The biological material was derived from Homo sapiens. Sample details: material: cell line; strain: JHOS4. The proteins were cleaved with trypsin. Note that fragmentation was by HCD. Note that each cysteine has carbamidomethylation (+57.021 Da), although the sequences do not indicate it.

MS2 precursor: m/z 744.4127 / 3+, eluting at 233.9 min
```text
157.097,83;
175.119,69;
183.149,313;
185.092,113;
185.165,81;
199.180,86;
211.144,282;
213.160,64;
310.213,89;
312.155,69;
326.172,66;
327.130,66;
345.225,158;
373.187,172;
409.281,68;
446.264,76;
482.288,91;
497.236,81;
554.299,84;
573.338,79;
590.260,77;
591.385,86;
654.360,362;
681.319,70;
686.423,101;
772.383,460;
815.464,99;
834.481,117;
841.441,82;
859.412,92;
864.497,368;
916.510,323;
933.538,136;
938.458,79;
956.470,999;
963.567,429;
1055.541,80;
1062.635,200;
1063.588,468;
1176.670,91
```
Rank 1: PFQPALPLVVLVPSPGGDAVEK selected as M+1 [highly likely, 90%]
Calculated mass: 2229.2409 Da
Bonds covered: 10 of 21
Observed mass: 2230.216 Da (M+1 peak)
Stretches of unproven order: P1-Q3, P4-L6, P7-L8, P15-D18, A19-K22
Assigned peaks: {"157.097": "internal PS-CO", "183.149": "internal LP-CO", "185.092": "internal PS", "185.165": "internal LV-CO", "211.144": "internal LP", "213.160": "internal LV", "310.213": "internal PLV", "327.130": "internal PGGD", "373.187": "b3", "409.281": "internal PLVV", "446.264": "y4", "497.236": "internal PGGDAV", "591.385": "internal PALPLV", "654.360": "b6", "772.383": "y8", "859.412": "y9", "864.497": "b8", "938.458": "y10-H2O", "956.470": "y10", "963.567": "b9", "1055.541": "y11", "1062.635": "b10"}